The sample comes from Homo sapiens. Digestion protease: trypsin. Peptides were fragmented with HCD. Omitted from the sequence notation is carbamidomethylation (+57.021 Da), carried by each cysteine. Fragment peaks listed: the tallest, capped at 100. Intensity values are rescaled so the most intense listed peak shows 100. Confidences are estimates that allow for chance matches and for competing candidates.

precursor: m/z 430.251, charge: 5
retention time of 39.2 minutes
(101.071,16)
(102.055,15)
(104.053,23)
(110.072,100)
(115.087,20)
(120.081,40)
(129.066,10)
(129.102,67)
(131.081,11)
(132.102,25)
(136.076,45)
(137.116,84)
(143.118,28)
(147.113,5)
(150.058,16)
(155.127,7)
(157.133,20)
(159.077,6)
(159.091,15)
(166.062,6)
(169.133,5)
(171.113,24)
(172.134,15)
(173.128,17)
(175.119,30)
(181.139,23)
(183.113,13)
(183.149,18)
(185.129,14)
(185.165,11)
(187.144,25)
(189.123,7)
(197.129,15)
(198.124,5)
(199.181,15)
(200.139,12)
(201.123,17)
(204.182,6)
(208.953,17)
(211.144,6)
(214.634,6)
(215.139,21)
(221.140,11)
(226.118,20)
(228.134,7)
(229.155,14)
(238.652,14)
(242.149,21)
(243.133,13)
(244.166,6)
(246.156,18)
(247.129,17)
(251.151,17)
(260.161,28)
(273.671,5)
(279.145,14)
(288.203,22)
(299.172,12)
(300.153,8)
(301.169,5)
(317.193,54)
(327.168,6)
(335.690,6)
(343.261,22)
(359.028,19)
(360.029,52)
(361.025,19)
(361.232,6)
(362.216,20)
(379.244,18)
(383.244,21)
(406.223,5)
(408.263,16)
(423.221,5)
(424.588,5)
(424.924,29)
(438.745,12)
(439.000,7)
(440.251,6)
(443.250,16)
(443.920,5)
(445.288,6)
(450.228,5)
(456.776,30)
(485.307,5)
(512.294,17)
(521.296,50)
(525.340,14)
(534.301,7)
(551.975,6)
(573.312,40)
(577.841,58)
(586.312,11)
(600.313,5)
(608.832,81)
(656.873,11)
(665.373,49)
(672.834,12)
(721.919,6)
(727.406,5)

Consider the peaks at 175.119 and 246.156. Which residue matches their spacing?
Delta = 71.037; match: alanine (A) (residue mass 71.037).

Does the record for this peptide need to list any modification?
No, there is none to report.

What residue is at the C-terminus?
Arginine, written R.

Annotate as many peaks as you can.
imm(Q) 101.071 | imm(E) 102.055 | imm(H) 110.072 | imm(W) 159.091 | y1 175.119 | y4-NH3²⁺ 214.634 | b4²⁺ 238.652 | internal-IAG 242.149 | y2 246.156 | y5²⁺ 273.671 | y3 317.193 | internal-PQT 327.168 | b3-H2O 361.232 | b3-NH3 362.216 | b3 379.244 | y11³⁺ 406.223 | internal-PQTI 440.251 | y8-NH3²⁺ 443.250 | y12³⁺ 443.920 | y4 445.288 | y10²⁺ 573.312 | y11-NH3²⁺ 600.313 | y11²⁺ 608.832 | y12²⁺ 665.373 | y13²⁺ 721.919

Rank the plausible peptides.
  KIHPQTIIAGWREATKAAR | 99%

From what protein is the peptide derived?
T-complex protein 1 subunit beta (CCT2, P78371), residues 120 to 138.

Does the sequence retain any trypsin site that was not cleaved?
3: after K1, R12 and K16.

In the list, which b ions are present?
b3 and b4.